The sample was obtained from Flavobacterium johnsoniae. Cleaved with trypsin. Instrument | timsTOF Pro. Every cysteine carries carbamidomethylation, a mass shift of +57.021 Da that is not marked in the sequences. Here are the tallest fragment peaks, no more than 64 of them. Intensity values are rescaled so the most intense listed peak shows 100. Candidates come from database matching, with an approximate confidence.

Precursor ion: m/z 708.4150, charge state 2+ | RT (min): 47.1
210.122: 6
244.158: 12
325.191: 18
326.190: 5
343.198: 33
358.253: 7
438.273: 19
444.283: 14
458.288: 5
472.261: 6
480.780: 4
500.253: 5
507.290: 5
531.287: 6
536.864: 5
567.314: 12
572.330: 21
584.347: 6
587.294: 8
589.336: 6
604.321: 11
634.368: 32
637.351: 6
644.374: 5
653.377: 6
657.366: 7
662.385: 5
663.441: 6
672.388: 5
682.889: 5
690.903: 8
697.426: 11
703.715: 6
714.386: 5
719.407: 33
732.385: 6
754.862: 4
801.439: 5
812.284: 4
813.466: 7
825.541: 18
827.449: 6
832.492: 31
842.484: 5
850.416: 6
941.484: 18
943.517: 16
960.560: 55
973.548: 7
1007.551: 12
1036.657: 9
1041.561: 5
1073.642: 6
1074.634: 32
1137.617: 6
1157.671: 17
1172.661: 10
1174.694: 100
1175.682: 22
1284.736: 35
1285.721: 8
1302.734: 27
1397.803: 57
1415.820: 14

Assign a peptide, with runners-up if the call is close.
{"IQTIQLFQSLPK": 0.99}

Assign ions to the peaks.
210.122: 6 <none>
244.158: 12 <none>
325.191: 18 <b3-H2O>
326.190: 5 <none>
343.198: 33 <b3>
358.253: 7 <none>
438.273: 19 <b4-H2O>
444.283: 14 <y4>
458.288: 5 <none>
472.261: 6 <y8-NH3 2+>
480.780: 4 <y8 2+>
500.253: 5 <none>
507.290: 5 <none>
531.287: 6 <none>
536.864: 5 <none>
567.314: 12 <b5-NH3>
572.330: 21 <y5>
584.347: 6 <b5>
587.294: 8 <none>
589.336: 6 <none>
604.321: 11 <none>
634.368: 32 <none>
637.351: 6 <none>
644.374: 5 <none>
653.377: 6 <none>
657.366: 7 <none>
662.385: 5 <none>
663.441: 6 <none>
672.388: 5 <none>
682.889: 5 <none>
690.903: 8 <none>
697.426: 11 <b6>
703.715: 6 <none>
714.386: 5 <none>
719.407: 33 <y6>
732.385: 6 <none>
754.862: 4 <none>
801.439: 5 <none>
812.284: 4 <none>
813.466: 7 <none>
825.541: 18 <none>
827.449: 6 <none>
832.492: 31 <y7>
842.484: 5 <none>
850.416: 6 <none>
941.484: 18 <none>
943.517: 16 <y8-NH3>
960.560: 55 <y8>
973.548: 7 <none>
1007.551: 12 <none>
1036.657: 9 <none>
1041.561: 5 <b9-H2O>
1073.642: 6 <y9>
1074.634: 32 <none>
1137.617: 6 <none>
1157.671: 17 <y10-NH3>
1172.661: 10 <b10>
1174.694: 100 <y10>
1175.682: 22 <none>
1284.736: 35 <y11-H2O>
1285.721: 8 <y11-NH3>
1302.734: 27 <y11>
1397.803: 57 <none>
1415.820: 14 <prec>

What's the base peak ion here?
At m/z 1174.694: y10, corresponding to the last 10 residues (TIQLFQSLPK), charge 1+.